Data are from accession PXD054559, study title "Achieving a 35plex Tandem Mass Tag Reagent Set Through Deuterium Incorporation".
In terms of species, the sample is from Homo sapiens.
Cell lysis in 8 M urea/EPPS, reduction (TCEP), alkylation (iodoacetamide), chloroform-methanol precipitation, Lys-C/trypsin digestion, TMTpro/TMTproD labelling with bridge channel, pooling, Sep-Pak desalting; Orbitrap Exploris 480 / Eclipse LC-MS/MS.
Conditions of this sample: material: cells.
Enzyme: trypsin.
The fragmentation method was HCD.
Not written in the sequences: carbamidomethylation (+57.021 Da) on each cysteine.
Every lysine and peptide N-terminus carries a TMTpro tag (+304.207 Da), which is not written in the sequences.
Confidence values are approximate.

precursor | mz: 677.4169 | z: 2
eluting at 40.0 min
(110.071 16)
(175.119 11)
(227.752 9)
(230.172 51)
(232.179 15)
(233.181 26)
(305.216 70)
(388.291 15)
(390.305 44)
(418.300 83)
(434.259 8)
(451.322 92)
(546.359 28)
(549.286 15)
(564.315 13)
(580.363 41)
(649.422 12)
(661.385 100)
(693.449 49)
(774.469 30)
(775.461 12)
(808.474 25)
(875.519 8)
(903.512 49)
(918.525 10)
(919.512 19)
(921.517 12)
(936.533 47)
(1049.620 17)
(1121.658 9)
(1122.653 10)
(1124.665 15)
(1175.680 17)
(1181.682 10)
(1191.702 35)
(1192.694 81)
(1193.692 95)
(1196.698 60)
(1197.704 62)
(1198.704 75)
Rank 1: AAVDLEK (50%); else GALDLEK (35%); else another sequence or form (15%)
Another sequence also explains some of the peaks.
Precursor neutral mass: 1352.819 Da
Labelled peaks (top candidate): [(305.22, "intact tag"), (451.32, "y1"), (546.36, "b3"), (580.36, "y2"), (661.39, "b4"), (693.45, "y3"), (774.47, "b5"), (808.47, "y4"), (875.52, "a6"), (903.51, "b6")]